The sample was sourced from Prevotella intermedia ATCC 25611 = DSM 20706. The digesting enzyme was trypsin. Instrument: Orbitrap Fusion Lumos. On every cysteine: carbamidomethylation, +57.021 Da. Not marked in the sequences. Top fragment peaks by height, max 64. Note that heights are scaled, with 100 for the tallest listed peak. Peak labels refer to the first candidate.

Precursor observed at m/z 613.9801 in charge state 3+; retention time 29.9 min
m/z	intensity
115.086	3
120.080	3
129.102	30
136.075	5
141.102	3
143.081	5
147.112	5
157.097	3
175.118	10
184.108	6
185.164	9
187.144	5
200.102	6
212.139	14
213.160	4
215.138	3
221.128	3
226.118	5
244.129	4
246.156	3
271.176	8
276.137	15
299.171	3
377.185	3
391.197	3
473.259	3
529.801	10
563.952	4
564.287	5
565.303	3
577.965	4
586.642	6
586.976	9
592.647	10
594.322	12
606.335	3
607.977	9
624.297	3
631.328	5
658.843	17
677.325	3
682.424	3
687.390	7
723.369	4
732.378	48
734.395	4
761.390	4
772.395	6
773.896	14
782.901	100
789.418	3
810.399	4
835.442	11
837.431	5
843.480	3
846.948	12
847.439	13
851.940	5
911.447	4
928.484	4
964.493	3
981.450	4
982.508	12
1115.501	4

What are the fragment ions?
{"y1": 175.118, "y6": 789.418, "y8^2": 473.259, "y9^2": 529.801, "y10^2": 594.322, "y11^2": 658.843, "y12^2": 732.378, "y13^2": 782.901, "y14^2": 846.948, "b2": 276.137, "b3": 377.185, "y6-NH3": 772.395, "y8-NH3": 928.484, "y12-H2O^2": 723.369, "y13-H2O^2": 773.896, "b2-CH4SO": 212.139, "p-CH4SO^3": 592.647, "p-H2O^3": 607.977, "internal GV-CO": 129.102, "internal GV": 157.097, "internal GVS-H2O": 226.118, "internal GVS": 244.129, "imm F": 120.080}

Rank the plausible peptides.
* M[+15.9949]KTFEELGVSEEIRR 99%
Further peaks fit a co-eluting peptide: IGM[+15.9949]TSVFSADGK, 2+, precursor 614.80. Ions: y1 147.112, y6 624.297, y8 810.399, y9 911.447, y11 1115.501